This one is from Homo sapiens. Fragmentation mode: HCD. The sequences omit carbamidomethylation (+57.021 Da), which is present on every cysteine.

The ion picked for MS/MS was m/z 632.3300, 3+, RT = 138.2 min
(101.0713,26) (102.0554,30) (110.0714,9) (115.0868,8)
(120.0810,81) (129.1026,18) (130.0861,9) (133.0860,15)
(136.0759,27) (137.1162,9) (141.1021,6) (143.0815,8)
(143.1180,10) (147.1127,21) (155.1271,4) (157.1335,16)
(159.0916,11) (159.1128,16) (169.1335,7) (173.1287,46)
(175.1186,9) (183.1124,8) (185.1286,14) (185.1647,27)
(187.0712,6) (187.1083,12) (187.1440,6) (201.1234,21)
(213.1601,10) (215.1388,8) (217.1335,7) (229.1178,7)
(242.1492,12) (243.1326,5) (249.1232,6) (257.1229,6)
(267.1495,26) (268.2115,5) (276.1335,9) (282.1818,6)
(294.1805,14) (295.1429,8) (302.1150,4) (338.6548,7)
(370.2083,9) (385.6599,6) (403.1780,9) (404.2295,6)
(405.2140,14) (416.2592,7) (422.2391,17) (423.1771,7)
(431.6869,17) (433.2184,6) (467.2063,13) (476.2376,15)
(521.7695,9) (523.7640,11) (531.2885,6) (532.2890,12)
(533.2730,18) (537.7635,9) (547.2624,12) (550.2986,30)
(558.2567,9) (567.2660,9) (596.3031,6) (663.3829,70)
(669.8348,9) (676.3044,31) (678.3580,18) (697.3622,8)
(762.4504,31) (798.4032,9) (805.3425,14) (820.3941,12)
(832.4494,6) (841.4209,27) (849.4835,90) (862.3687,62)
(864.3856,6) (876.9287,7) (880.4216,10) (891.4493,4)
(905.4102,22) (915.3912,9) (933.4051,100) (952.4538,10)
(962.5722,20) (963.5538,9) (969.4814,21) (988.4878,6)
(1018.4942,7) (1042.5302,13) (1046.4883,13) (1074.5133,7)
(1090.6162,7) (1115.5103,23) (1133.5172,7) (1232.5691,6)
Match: REFNEEGALSVLQQFK (confidence 0.99)
PTMs: none; Formula: C84H131N23O27; Bond coverage: 13 of 15; Protein: Heterogeneous nuclear ribonucleoprotein R (HNRNPR, O43390); Precursor neutral mass: 1893.968 Da
Fragment annotation:
m/z 101.07: Imm-Q
m/z 102.06: Imm-E
m/z 120.08: Imm-F
m/z 129.10: y1-H2O
m/z 130.09: y1-NH3
m/z 147.11: y1
m/z 157.13: int(AL-CO)
m/z 159.11: int(SV-CO)
m/z 173.13: int(LS-CO)
m/z 183.11: int(LS-H2O)
m/z 185.13: int(AL)
m/z 185.16: int(VL-CO)
m/z 187.07: int(EG)
m/z 187.11: int(SV)
m/z 201.12: int(LS)
m/z 213.16: int(VL)
m/z 242.15: int(LQ)
m/z 257.12: int(QQ)
m/z 276.13: int(QF)
m/z 294.18: y2
m/z 338.65: b5^2
m/z 370.21: int(LQQ)
m/z 403.18: b6^2
m/z 404.23: y3-H2O
m/z 405.21: y3-NH3
m/z 422.24: y3
m/z 423.18: b7-NH3^2
m/z 431.69: b7^2
m/z 433.22: b3
m/z 467.21: b8^2
m/z 532.29: y4-H2O
m/z 533.27: y4-NH3
m/z 547.26: b4
m/z 550.30: y4
m/z 558.26: b10-H2O^2
m/z 567.27: b10^2
m/z 663.38: y5
m/z 676.30: b5
m/z 762.45: y6
m/z 805.34: b6
m/z 832.45: y7-NH3
m/z 849.48: y7
m/z 862.37: b7
m/z 905.41: a8
m/z 915.39: b8-H2O
m/z 933.41: b8
m/z 962.57: y8
m/z 1018.49: a9
m/z 1046.49: b9
m/z 1090.62: y10
m/z 1115.51: b10-H2O
m/z 1133.52: b10